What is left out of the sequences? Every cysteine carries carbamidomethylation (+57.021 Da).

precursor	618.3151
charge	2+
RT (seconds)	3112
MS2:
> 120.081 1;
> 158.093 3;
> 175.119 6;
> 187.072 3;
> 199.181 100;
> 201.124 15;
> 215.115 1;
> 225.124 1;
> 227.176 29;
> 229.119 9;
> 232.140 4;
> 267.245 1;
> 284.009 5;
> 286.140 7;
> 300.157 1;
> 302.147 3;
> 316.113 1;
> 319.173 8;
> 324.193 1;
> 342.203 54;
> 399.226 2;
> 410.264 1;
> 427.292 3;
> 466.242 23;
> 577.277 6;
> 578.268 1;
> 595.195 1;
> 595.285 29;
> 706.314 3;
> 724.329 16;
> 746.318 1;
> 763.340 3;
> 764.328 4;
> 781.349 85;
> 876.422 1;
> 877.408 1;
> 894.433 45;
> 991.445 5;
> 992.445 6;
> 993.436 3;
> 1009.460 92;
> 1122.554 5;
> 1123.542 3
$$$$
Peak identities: imm(F) at 120.08; y1-NH3 at 158.09; y1 at 175.12; internal-GE at 187.07; a2 at 199.18; internal-ID-CO at 201.12; y2-NH3 at 215.12; b2 at 227.18; internal-ID at 229.12; y2 at 232.14; internal-DLG at 286.14; internal-LGE at 300.16; y3-NH3 at 302.15; internal-GEE at 316.11; y3 at 319.17; b3-H2O at 324.19; b3 at 342.20; internal-IDLG at 399.23; y4 at 466.24; y5-H2O at 577.28; y5 at 595.29; y6-H2O at 706.31; y6 at 724.33; y7-H2O at 763.34; y7-NH3 at 764.33; y7 at 781.35; y8-H2O at 876.42; y8-NH3 at 877.41; y8 at 894.43; y9-H2O at 991.45; y9-H2O 13C at 992.45; y9 at 1009.46; y10 at 1122.55
Interpretation: LIDLGEEFSGR
ID confidence: almost certain, 99%
Other candidates: n/a
PTMs: none; Residues whose order the peaks leave open: none

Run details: The origin of the sample is Homo sapiens. Fragmentation was carried out by HCD.